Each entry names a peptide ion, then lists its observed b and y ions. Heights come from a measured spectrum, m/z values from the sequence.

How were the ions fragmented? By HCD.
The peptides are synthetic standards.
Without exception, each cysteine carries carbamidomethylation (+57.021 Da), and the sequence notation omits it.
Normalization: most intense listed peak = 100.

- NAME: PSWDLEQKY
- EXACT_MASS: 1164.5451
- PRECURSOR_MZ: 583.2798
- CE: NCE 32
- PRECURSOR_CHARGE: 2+
Product m/z	relative abundance	assignment
182.081	29	y1
185.092	68	b2
310.176	59	y2
371.171	13	b3
438.235	24	y3
486.198	100	b4
492.743	2	b8 2+
567.277	20	y4
599.282	26	b5
680.361	30	y5
728.325	30	b6
795.388	40	y6
856.384	14	b7
981.468	57	y7
984.479	4	b8
1068.500	74	y8
END

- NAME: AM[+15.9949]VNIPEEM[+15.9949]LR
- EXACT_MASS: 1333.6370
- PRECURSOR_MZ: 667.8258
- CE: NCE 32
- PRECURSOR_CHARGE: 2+
Product m/z	relative abundance	assignment
175.119	3	y1
219.080	48	b2
288.203	1	y2
318.148	12	b3
395.692	3	y6 2+
432.191	19	b4
435.238	2	y3
545.275	12	b5
564.281	5	y4
693.324	3	y5
790.376	100	y6
903.460	10	y7
1017.503	18	y8
1116.572	15	y9
END

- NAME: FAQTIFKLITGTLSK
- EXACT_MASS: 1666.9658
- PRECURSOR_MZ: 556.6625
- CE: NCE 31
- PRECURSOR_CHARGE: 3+
Product m/z	relative abundance	assignment
147.113	10	y1
219.113	48	b2
234.145	25	y2
303.676	5	y6 2+
347.171	14	b3
347.229	9	y3
418.737	2	b7 2+
448.219	7	b4
448.277	3	y4
475.279	2	b8 2+
480.808	15	y9 2+
505.298	32	y5
554.342	28	y10 2+
561.303	7	b5
606.346	100	y6
610.884	23	y11 2+
661.408	65	y12 2+
717.921	6	b13 2+
719.430	50	y7
725.437	75	y13 2+
760.956	74	y14 2+
832.514	46	y8
836.466	5	b7
949.551	23	b8
960.609	18	y9
1062.635	2	b9
1107.677	23	y10
1220.761	5	y11
1321.809	2	y12
END

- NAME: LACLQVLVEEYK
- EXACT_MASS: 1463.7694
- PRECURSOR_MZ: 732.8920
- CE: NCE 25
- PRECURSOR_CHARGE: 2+
Product m/z	relative abundance	assignment
147.113	9	y1
185.128	22	b2
310.176	22	y2
345.159	75	b3
439.219	15	y3
458.243	17	b4
568.261	34	y4
586.302	21	b5
640.831	78	y10 2+
667.330	33	y5
676.350	19	y11 2+
685.370	26	b6
780.414	59	y6
798.454	14	b7
879.482	76	y7
897.523	11	b8
1007.541	100	y8
1026.565	3	b9
1120.625	56	y9
1155.608	4	b10
1280.656	39	y10
1351.693	9	y11
END

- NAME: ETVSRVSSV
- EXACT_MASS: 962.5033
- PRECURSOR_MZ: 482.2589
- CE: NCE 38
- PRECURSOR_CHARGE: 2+
Product m/z	relative abundance	assignment
118.086	25	y1
205.118	27	y2
231.098	8	b2
292.150	2	y3
547.320	13	y5
573.299	7	b5
634.352	100	y6
672.367	1	b6
733.420	61	y7
759.400	3	b7
834.468	9	y8
846.432	2	b8
END

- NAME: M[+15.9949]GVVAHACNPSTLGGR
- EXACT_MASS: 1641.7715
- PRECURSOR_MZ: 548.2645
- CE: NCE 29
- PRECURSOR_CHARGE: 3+
Product m/z	relative abundance	assignment
205.064	41	b2
289.162	48	y3
304.133	67	b3
306.152	10	b6 2+
344.193	60	y7 2+
402.246	28	y4
478.707	13	b9 2+
503.294	65	y5
516.748	14	y10 2+
585.278	32	y11 2+
590.326	42	y6
620.796	26	y12 2+
670.330	80	y13 2+
687.378	100	y7
719.865	18	y14 2+
748.375	44	y15 2+
801.421	40	y8
956.408	32	b9
961.452	32	y9
1032.489	21	y10
END